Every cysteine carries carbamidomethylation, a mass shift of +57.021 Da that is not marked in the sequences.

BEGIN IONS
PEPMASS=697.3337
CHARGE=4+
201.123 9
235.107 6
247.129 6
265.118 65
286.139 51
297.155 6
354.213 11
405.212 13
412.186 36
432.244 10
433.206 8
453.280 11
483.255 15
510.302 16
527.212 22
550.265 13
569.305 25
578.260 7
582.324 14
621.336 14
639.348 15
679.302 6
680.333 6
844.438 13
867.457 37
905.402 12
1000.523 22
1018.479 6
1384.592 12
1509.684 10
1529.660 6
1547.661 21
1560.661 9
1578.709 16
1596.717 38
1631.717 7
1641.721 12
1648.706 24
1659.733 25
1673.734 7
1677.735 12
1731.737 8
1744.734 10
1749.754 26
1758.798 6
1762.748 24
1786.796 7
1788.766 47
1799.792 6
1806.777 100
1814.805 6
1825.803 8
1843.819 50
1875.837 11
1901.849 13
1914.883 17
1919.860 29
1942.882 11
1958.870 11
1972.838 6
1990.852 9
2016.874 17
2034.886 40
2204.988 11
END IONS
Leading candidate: S(ph)KGPAVGIDLGTTYSCVGVFQHGKVE (85%)
Formula: C119H189N32O41PS
Matched intensity: 17%
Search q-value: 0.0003
Species: Homo sapiens
Observed mass: 2785.306 Da
Stretches of unproven order: S1-D9, G11-V17, F20-Q21, G23-K24, V25-E26
Assignments: 247.129 = y2, 432.244 = y4, 569.305 = y5, 680.333 = y6-NH3, 844.438 = y7, 905.402 = b9, 1000.523 = y9, 1018.479 = b10, 1509.684 = b15-H2O, 1758.798 = a17, 1786.796 = b17, 1825.803 = b18-H2O, 1843.819 = b18, 1942.882 = b19

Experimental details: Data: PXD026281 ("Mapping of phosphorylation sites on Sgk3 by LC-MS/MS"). Organism: Homo sapiens. The study maps phosphorylation sites on recombinant human Sgk3 kinase purified from two expression hosts, insect Sf9 cells and human HEK 293T cells, to check stimulation loop, turn motif and hydrophobic motif phosphorylation. Each purified protein was digested with GluC and analysed by LC-MS/MS. Experimental condition: strain: HEK 293T cells (expression host); material: purified recombinant Sgk3 protein; extract: GluC digest. Enzymatic digestion was performed using Glu-C. Mass spectrometer used: Q Exactive. The software merged each recognised isotope cluster into one peak at charge 1.